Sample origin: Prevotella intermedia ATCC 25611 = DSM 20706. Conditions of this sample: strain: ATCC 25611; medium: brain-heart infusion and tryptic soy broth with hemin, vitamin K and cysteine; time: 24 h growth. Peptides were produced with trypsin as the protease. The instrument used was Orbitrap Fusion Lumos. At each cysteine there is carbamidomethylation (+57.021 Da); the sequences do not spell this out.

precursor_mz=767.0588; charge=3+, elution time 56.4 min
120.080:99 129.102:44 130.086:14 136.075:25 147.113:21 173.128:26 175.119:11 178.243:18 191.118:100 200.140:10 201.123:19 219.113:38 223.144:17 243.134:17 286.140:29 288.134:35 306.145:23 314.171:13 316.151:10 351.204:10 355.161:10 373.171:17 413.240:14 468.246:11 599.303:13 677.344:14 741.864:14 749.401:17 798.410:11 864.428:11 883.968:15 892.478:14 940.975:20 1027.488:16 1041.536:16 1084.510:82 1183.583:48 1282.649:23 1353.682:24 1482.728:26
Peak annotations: [(147.113, "y1"), (749.401, "y6"), (864.428, "y7"), (1027.488, "y8"), (1084.510, "y9"), (1183.583, "y10"), (1282.649, "y11"), (1353.682, "y12"), (677.344, "y12²⁺"), (1482.728, "y13"), (741.864, "y13²⁺"), (798.410, "y14²⁺"), (940.975, "y17²⁺"), (219.113, "b2"), (306.145, "b3"), (129.102, "y1-H2O"), (130.086, "y1-NH3"), (288.134, "b3-H2O"), (191.118, "a2"), (173.128, "SI-CO internal"), (201.123, "SI internal"), (243.134, "LE internal"), (286.140, "IDG internal"), (314.171, "LEA internal"), (316.151, "SID internal"), (373.171, "SIDG internal"), (413.240, "GILE internal"), (120.080, "Imm-F"), (136.075, "Imm-Y")]
Best match: AFSIDGILEAVVGYDNKCTVK
P(correct): 99%
PTMs: only the fixed ones | Molecular formula: C102H163N25O33S | Precursor error: -0.9 ppm | Neutral mass: 2298.155 Da